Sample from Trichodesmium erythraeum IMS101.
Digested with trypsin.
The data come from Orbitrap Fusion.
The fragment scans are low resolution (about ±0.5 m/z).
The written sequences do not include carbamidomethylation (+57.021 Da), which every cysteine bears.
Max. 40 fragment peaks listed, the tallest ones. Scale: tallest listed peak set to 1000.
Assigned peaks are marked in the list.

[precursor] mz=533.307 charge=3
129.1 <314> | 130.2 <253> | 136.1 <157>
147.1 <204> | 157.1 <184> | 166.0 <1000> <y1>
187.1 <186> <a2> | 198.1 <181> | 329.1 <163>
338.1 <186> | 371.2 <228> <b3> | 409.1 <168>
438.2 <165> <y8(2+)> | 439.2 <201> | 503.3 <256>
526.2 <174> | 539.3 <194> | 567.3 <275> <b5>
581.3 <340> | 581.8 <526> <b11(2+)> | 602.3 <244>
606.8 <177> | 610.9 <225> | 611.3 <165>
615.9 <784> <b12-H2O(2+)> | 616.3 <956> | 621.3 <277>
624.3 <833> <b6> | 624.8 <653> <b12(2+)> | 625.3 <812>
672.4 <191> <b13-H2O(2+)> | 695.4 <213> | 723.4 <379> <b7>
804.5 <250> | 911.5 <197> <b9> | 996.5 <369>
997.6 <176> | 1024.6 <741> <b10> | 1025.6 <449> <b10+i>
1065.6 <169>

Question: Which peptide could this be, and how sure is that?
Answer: TIRPVGVTSLHSIAF (confident)